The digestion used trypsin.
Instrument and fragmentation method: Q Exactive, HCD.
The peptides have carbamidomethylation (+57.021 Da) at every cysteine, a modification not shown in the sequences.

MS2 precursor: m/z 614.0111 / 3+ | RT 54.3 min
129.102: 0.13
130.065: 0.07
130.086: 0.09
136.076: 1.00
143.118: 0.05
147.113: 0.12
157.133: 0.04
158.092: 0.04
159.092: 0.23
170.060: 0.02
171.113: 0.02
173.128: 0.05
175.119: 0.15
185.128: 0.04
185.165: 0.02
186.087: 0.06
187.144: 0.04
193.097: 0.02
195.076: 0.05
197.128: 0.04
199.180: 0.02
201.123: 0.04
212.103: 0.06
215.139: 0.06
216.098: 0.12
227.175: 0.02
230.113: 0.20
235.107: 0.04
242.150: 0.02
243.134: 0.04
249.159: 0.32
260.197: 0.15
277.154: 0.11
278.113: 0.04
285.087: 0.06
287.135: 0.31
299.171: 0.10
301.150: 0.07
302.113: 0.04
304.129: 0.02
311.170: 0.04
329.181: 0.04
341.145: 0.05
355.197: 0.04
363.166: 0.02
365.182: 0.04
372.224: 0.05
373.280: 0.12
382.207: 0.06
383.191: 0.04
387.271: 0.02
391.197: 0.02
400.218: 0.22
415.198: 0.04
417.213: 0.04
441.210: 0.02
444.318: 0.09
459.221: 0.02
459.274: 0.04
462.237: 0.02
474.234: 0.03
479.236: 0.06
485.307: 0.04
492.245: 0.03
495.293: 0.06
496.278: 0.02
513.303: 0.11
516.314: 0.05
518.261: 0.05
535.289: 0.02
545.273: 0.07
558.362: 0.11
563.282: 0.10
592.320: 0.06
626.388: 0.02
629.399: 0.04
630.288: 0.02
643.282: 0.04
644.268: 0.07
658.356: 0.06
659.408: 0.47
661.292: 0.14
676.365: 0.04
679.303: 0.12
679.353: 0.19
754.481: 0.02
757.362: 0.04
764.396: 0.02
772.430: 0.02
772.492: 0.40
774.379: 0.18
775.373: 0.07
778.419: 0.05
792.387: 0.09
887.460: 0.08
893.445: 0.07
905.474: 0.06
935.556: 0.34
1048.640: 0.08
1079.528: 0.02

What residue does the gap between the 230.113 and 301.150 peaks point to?
Observed difference: 71.037. Matching residue: alanine (A). Residue mass: 71.037.

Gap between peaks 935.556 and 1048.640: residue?
Measured gap 113.084 versus residue mass 113.084: a match to leucine or isoleucine (L/I).

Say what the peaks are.
147.113 (y1), 260.197 (y2), 373.280 (y3), 187.144 (y3(2+)), 444.318 (y4), 558.362 (y5), 659.408 (y6), 772.492 (y7), 935.556 (y8), 1048.640 (y9), 230.113 (b2), 301.150 (b3), 459.221 (b5), 679.303 (b7), 792.387 (b8), 905.474 (b9), 129.102 (y1-H2O), 130.086 (y1-NH3), 754.481 (y7-H2O), 459.274 (y8-H2O(2+)), 516.314 (y9-NH3(2+)), 212.103 (b2-H2O), 441.210 (b5-H2O), 661.292 (b7-H2O), 774.379 (b8-H2O), 887.460 (b9-H2O), 764.396 (a8), 143.118 (int GL-CO), 157.133 (int AL-CO), 158.092 (int NA-CO), 171.113 (int GL), 185.128 (int AL), 186.087 (int NA), 197.128 (int LT-H2O), 199.180 (int LL-CO), 215.139 (int LT), 216.098 (int TN), 227.175 (int LL), 249.159 (int LY-CO), 277.154 (int LY), 278.113 (int GYG), 287.135 (int TNA), 299.171 (int NAL), 311.170 (int LTN-H2O), 329.181 (int LTN), 391.197 (int GYGL), 400.218 (int LTNA), 492.245 (int YLTN), 136.076 (Imm-Y)

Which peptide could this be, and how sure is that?
TQATGYGLLYLTNALLK
Assignment confidence: almost certain
Lower-ranked matches: n/a

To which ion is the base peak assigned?
m/z 136.076 is assigned as Imm-Y, that is, the immonium ion of tyrosine.

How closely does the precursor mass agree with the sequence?
Expected m/z 614.0120; deviation -1.5 ppm.